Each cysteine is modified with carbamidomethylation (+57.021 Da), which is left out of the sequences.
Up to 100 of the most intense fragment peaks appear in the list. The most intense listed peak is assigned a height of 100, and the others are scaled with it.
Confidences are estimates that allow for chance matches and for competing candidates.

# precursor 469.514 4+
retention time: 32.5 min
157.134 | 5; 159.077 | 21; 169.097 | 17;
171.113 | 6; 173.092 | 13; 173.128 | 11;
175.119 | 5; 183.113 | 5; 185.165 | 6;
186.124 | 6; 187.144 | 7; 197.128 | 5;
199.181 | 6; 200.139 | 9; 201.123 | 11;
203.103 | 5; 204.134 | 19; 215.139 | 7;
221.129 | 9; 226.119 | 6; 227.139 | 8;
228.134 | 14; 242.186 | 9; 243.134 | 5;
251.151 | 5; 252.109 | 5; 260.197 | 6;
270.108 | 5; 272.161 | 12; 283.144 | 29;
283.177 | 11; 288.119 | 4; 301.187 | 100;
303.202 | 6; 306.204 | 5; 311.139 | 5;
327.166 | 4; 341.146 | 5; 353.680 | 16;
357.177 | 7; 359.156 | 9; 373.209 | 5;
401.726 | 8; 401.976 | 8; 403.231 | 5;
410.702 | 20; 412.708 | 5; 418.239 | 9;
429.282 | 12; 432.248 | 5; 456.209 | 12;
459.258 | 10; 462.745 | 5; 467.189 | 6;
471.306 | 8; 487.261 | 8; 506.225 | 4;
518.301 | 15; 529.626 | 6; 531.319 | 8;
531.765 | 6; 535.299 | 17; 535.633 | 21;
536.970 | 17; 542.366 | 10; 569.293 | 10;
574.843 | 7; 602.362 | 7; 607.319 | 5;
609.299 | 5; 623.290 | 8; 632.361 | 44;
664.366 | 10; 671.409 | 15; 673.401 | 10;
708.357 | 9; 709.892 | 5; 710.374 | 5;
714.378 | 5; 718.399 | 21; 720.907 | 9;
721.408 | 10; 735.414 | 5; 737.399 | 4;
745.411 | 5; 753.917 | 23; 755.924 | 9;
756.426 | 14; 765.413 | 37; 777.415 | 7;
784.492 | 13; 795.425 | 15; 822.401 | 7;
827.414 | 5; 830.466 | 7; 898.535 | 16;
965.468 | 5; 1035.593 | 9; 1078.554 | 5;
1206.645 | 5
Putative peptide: SAIPAGTEIHNIELKPGK - almost certain
Elemental formula: C83H139N23O26
Cleavages seen: 13 of 17
Observed mass: 1874.027 Da
Order taken from the database: S1-A2, G6-E8, G17-K18
Fragment ions: {"y2+ +GK": 204.134, "y3+ +P": 301.187, "y4+ +K": 429.282, "y5+ +L": 542.366, "y6+ +E": 671.409, "y7+ +I": 784.492, "y8+ +N": 898.535, "y9+ +H": 1035.593, "y9++": 518.301, "y10++ +I": 574.843, "y13++ +GTE": 718.399, "y14++ +A": 753.917, "y15+++ +P": 535.299, "y15++++": 401.726, "b2+ +SA": 159.077, "b3+ +I": 272.161, "y2-H2O+": 186.124, "y3-H2O+": 283.177, "y13-NH3++": 709.892, "y14-NH3++": 745.411, "PAG internal": 226.119, "GTE-H2O internal": 270.108, "GTE internal": 288.119, "PAGT internal": 327.166, "NIE internal": 357.177, "AGTE internal": 359.156, "PAGTE internal": 456.209, "PAGTEI internal": 569.293, "y15++++ 13C": 401.976, "y15+++ 13C": 535.633}

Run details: Digestion protease: trypsin. Run on Orbitrap Fusion, fragmented with HCD.